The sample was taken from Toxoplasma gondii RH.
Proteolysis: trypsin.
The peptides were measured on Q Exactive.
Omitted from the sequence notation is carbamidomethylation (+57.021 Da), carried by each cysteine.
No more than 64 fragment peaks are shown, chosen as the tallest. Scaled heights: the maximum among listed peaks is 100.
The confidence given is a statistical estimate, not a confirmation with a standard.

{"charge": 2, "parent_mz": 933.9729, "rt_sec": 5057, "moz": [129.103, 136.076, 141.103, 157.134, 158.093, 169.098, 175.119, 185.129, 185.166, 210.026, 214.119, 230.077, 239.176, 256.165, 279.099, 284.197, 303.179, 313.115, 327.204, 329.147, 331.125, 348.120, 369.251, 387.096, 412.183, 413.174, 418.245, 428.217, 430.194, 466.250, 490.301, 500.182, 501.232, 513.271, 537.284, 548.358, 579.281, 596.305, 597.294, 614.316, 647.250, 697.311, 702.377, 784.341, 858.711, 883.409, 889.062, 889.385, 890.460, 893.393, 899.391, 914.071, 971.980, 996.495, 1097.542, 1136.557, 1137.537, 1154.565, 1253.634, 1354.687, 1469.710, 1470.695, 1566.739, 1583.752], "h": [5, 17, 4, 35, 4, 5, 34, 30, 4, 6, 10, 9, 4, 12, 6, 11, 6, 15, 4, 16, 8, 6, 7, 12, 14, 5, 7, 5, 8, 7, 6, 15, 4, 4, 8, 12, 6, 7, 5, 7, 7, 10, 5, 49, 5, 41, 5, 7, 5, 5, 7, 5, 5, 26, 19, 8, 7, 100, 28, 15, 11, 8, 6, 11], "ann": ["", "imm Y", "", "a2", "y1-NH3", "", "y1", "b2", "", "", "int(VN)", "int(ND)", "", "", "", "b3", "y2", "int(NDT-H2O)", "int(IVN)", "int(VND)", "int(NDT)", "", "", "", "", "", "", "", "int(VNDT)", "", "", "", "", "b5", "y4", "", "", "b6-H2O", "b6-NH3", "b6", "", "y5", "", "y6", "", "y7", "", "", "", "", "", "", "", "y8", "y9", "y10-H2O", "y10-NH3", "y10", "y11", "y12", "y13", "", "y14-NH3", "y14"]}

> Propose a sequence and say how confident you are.
AIVNDTVGTLVSCAYQR, high, 99%

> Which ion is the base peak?
The signal at m/z 1154.565 is annotated y10: the last 10 residues (GTLVSCAYQR), charge 1+.

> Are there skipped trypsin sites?
Missed sites: 0.

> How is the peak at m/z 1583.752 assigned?
The ion y14 accounts for m/z 1583.752: the last 14 residues (NDTVGTLVSCAYQR), charge 1+.